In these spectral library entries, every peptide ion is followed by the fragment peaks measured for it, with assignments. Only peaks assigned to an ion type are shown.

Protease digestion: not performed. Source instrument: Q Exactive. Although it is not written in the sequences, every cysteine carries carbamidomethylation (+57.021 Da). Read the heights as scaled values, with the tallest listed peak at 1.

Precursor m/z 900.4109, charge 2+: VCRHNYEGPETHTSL
	1343.580 <0.412> [b11]
	1325.568 <0.602> [b11-H2O]
	1315.584 <0.393> [a11]
	1242.531 <0.960> [b10]
	1214.535 <0.158> [a10]
	1016.438 <0.367> [b8]
	959.415 <1.000> [b7]
	931.418 <0.180> [a7]
	891.406 <0.875> [precursor-H2O++]
	834.864 <0.138> [b14++]
	830.373 <0.339> [b6]
	825.865 <0.189> [b14-H2O++]
	791.346 <0.449> [b13++]
	784.384 <0.141> [y7]
	782.343 <0.407> [b13-H2O++]
	740.823 <0.527> [b12++]
	731.817 <0.177> [b12-H2O++]
	667.309 <0.169> [b5]
	621.771 <0.371> [b10++]
	558.290 <0.157> [y5]
	540.279 <0.133> [y5-H2O]
	457.240 <0.320> [y4]
	439.230 <0.315> [y4-H2O]
	416.207 <0.504> [b3]
	239.114 <0.354> [int. TH]
	211.120 <0.081> [int. TH-CO]
Assignment confidence: 99%

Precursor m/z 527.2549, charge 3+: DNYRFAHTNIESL
	1119.499 <0.073> [b9]
	1005.449 <0.057> [b8]
	904.406 <0.284> [b7]
	876.408 <0.066> [a7]
	767.348 <0.389> [b6]
	739.352 <0.100> [a6]
	696.310 <0.071> [b5]
	681.315 <0.136> [b11++]
	616.794 <0.219> [b10++]
	560.253 <1.000> [b9++]
	551.247 <0.647> [b9-H2O++]
	549.239 <0.069> [b4]
	503.231 <0.267> [b8++]
	494.225 <0.374> [b8-H2O++]
	452.707 <0.353> [b7++]
	219.134 <0.395> [y2]
	216.098 <0.094> [int. TN]
Assignment confidence: 99%